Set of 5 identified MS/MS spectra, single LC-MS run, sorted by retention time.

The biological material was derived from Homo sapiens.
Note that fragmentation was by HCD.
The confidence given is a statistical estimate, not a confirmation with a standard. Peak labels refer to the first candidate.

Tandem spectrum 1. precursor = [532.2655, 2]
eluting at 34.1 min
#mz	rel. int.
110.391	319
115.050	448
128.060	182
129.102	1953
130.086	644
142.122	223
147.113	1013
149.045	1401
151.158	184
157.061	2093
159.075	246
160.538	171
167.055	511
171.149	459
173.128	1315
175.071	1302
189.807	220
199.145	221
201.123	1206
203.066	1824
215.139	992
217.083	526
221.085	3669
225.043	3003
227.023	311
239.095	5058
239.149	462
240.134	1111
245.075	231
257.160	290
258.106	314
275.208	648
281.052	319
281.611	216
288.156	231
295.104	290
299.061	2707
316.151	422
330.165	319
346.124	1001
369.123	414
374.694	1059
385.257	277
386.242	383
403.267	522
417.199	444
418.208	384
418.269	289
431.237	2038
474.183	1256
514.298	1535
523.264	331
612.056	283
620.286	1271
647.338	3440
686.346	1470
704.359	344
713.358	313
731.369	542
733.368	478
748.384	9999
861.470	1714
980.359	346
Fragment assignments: 147.113 is y1 +K, 275.208 is y2 +K, 403.267 is y3 +Q, 647.338 is y5 +DE, 748.384 is y6 +T, 374.694 is y6²⁺, 861.470 is y7 +I, 431.237 is y7²⁺, 203.066 is b2 +SD, 316.151 is b3 +I, 417.199 is b4 +T, 129.102 is y1-H2O, 130.086 is y1-NH3, 385.257 is y3-H2O, 386.242 is y3-NH3, 514.298 is y4-H2O, 175.071 is a2, 288.156 is a3, 523.264 is p-H2O²⁺, 215.139 is int IT, 217.083 is int TD, 245.075 is int DE, 257.160 is int QK, 330.165 is int DIT, 346.124 is int TDE, 474.183 is int TDEQ
Top hit: SDITDEQKK, secure
Modified residues: none | Protein's organism: Homo sapiens | Neutral mass: 1062.516 Da

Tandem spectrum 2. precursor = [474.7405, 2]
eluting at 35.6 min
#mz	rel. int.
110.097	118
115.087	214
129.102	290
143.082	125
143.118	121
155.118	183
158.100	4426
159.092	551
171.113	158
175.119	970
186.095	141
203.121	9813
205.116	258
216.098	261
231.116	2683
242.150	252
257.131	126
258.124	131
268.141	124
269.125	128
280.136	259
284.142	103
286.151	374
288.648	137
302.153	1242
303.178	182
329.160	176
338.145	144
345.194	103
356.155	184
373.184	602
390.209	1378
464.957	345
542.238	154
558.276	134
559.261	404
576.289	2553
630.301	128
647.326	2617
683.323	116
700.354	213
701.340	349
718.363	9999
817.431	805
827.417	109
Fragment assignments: 175.119 is y1 +R, 303.178 is y2 +Q, 390.209 is y3 +S, 576.289 is y4 +W, 288.648 is y4²⁺, 647.326 is y5 +A, 718.363 is y6 +A, 817.431 is y7 +V, 231.116 is b2 +MV, 302.153 is b3 +A, 286.151 is y2-NH3, 558.276 is y4-H2O, 280.136 is y4-NH3²⁺, 630.301 is y5-NH3, 700.354 is y6-H2O, 701.340 is y6-NH3, 284.142 is b3-H2O, 203.121 is a2, 115.087 is int AA-CO, 143.082 is int AA, 143.118 is int VA-CO, 171.113 is int VA, 216.098 is int SQ, 242.150 is int VAA, 258.124 is int AW, 329.160 is int AAW, 159.092 is immonium W
Top hit: MVAAWSQR, secure
Modified residues: none | Protein's organism: Homo sapiens | Neutral mass: 947.466 Da

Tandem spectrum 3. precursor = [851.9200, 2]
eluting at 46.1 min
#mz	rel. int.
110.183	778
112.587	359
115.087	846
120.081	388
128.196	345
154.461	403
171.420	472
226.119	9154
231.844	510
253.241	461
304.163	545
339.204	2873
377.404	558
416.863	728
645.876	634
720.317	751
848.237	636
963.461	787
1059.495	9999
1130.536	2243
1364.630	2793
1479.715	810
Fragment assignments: 304.163 is y2 +ER, 720.317 is y6, 1059.495 is y9 +PEI, 1130.536 is y10 +A, 1364.630 is y12 +SF, 226.119 is b2 +PQ, 339.204 is b3 +I, 120.081 is immonium F
Top hit: PQISFAPEIASEEER, probable
Modified residues: none | Protein's organism: Homo sapiens | Neutral mass: 1701.825 Da

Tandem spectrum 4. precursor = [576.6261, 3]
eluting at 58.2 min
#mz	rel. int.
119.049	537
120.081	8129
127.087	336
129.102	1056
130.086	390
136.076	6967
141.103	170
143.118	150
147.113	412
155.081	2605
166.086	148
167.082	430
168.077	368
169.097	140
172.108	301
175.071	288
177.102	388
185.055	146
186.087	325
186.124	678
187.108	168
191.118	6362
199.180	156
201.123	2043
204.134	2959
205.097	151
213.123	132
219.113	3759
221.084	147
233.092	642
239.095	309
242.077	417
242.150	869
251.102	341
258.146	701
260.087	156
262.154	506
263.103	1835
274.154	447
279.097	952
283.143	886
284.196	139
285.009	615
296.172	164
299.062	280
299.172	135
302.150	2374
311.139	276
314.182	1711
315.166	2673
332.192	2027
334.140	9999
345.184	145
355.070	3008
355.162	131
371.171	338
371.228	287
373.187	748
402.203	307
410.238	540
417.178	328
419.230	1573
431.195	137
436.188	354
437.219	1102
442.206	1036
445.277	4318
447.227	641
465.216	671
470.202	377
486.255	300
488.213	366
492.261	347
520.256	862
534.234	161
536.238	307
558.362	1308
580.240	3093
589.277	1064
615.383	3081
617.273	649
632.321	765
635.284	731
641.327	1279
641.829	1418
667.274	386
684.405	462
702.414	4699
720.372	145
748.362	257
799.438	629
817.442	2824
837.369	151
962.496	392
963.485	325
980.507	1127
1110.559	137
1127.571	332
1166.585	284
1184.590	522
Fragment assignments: 147.113 is y1 +K, 204.134 is y2 +G, 332.192 is y3 +Q, 445.277 is y4 +L, 558.362 is y5 +L, 615.383 is y6 +G, 702.414 is y7 +S, 817.442 is y8 +D, 980.507 is y9 +Y, 1127.571 is y10 +F, 1184.590 is y11 +G, 641.327 is y12²⁺ +P, 219.113 is b2 +AF, 334.140 is b3 +D, 447.227 is b4 +I, 748.362 is b7 +PGF, 129.102 is y1-H2O, 130.086 is y1-NH3, 186.124 is y2-H2O, 187.108 is y2-NH3, 314.182 is y3-H2O, 315.166 is y3-NH3, 684.405 is y7-H2O, 799.438 is y8-H2O, 962.496 is y9-H2O, 963.485 is y9-NH3, 1166.585 is y11-H2O, 632.321 is y12-H2O²⁺, 191.118 is a2, 419.230 is a4, 720.372 is a7, 127.087 is int PG-CO, 155.081 is int PG, 177.102 is int GF-CO, 186.087 is int QG, 205.097 is int GF, 242.077 is int DSG-H2O, 242.150 is int LQ, 251.102 is int YD-CO, 258.146 is int SGL, 260.087 is int DSG, 263.103 is int FD, 279.097 is int YD, 283.143 is int FY-CO, 284.196 is int GLL, 299.172 is int LQG, 302.150 is int PGF, 311.139 is int FY, 371.228 is int SGLL, 465.216 is int PGFY, 580.240 is int PGFYD, 667.274 is int PGFYDS, 120.081 is immonium F, 136.076 is immonium Y, 641.829 is y12²⁺ M+1
Top hit: AFDIPGFYDSGLLQGK, secure
Modified residues: none | Protein's organism: Homo sapiens | Neutral mass: 1726.856 Da

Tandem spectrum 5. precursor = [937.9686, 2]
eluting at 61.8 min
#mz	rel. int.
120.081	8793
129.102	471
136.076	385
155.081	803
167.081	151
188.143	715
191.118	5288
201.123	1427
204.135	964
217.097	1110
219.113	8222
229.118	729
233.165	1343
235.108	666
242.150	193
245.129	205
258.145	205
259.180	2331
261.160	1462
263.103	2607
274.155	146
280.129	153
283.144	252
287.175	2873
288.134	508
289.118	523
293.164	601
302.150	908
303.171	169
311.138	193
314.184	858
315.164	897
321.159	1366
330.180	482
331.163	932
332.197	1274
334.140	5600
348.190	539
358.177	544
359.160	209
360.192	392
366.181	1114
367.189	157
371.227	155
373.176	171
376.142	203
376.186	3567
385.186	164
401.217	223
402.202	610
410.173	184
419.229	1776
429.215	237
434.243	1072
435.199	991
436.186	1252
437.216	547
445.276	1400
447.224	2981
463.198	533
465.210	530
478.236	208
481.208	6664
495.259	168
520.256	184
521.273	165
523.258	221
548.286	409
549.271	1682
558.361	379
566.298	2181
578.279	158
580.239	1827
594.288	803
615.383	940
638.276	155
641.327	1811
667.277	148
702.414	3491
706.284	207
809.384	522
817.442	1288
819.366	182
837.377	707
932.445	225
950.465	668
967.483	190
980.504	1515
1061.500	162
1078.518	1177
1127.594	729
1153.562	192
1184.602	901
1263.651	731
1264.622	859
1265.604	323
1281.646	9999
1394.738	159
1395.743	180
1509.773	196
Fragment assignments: 204.135 is y2 +GK, 332.197 is y3 +Q, 445.276 is y4 +L, 558.361 is y5 +L, 615.383 is y6 +G, 702.414 is y7 +S, 817.442 is y8 +D, 980.504 is y9 +Y, 1184.602 is y11 +GF, 1281.646 is y12 +P, 641.327 is y12²⁺, 1394.738 is y13 +I, 1509.773 is y14 +D, 219.113 is b2 +FA, 366.181 is b3 +F, 481.208 is b4 +D, 594.288 is b5 +I, 129.102 is y1-H2O, 314.184 is y3-H2O, 315.164 is y3-NH3, 1263.651 is y12-H2O, 1264.622 is y12-NH3, 463.198 is b4-H2O, 191.118 is a2, 566.298 is a5, 155.081 is int PG, 201.123 is int DI-CO, 229.118 is int DI, 235.108 is int FD-CO, 242.150 is int LQ, 258.145 is int SGL, 263.103 is int FD, 283.144 is int FY-CO, 302.150 is int PGF, 311.138 is int FY, 334.140 is int AFD, 371.227 is int SGLL, 376.186 is int FDI, 447.224 is int AFDI, 465.210 is int PGFY, 580.239 is int PGFYD, 667.277 is int PGFYDS, 120.081 is immonium F, 136.076 is immonium Y, 1395.743 is y13 M+1
Top hit: FAFDIPGFYDSGLLQGK, secure
Modified residues: none | Protein's organism: Homo sapiens | Neutral mass: 1873.923 Da